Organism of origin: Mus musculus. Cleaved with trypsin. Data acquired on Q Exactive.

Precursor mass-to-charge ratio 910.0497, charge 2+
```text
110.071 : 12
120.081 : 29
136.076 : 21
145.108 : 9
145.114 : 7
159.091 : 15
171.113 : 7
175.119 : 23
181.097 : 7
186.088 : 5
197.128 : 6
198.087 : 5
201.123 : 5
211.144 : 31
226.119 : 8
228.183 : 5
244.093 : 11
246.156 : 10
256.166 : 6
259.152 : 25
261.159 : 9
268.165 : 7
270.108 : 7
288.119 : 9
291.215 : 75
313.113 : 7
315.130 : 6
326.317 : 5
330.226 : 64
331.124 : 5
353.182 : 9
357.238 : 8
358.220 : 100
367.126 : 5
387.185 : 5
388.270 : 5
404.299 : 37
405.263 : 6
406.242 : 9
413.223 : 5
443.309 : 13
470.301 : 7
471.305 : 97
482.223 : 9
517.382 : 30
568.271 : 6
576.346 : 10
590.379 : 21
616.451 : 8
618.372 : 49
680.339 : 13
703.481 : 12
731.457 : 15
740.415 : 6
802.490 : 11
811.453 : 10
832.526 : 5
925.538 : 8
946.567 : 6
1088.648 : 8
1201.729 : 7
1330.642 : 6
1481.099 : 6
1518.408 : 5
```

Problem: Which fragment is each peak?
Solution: 291.215 y1, 404.299 y2, 517.382 y3, 616.451 y4, 703.481 y5, 832.526 y6, 946.567 y7, 1088.648 y9, 1201.729 y10, 259.152 b2, 358.220 b3, 471.305 b4, 618.372 b5, 731.457 b6, 802.490 b7, 330.226 a3, 443.309 a4, 590.379 a5, 186.088 AN internal, 244.093 NE internal, 256.166 IAA internal, 261.159 LF internal, 313.113 NES-H2O internal, 315.130 ANE internal, 331.124 NES internal, 120.081 imm F, 145.108 cleaved tag

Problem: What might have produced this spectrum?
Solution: (+144.10)-GGVLFIAANESVLLK(+144.10) - 99%